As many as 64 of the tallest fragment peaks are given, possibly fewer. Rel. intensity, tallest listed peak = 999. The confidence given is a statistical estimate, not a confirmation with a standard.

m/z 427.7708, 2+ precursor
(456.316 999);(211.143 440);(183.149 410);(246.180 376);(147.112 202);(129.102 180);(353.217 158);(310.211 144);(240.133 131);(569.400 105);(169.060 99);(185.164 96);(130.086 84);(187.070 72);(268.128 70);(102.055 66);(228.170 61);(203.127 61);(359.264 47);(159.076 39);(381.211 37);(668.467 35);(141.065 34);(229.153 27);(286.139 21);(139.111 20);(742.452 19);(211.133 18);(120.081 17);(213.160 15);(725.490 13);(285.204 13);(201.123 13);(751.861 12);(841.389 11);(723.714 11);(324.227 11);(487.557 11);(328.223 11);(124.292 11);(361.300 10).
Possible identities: {"EGVIPIVK": 0.99}
Matched intensity: 87%
Backbone bonds with an ion: 7 of 7
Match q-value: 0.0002
Protein's organism: Brugia malayi
Neutral mass: 853.527 Da
Order not fixed by the main ion series: none
Identified fragments: a_1 102.055 | y_1-18 129.102 | y_1-17 130.086 | y_1 147.112 | a_2 159.076 | b_2-18 169.060 | internal-IP-28 183.149 | internal-VI-28 185.164 | b_2 187.070 | internal-IP 211.143 | internal-VI 213.160 | y_2-18 228.170 | y_2-17 229.153 | y_2 246.180 | b_3-18 268.128 | y_5^2 285.204 | b_3 286.139 | internal-VIP 310.211 | internal-IPI 324.227 | y_3 359.264 | b_4-18 381.211 | y_4 456.316 | y_5 569.400 | y_6 668.467 | y_7 725.490

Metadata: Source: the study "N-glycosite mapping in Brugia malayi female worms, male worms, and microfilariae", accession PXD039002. The specimen is from Brugia malayi. The sample: material: whole worms; time: adult female; treatment: PNGase F deglycosylation in 18O water; extract: total tryptic peptides (no enrichment). The proteins had been digested by trypsin. Instrument: Q Exactive; fragmentation: HCD.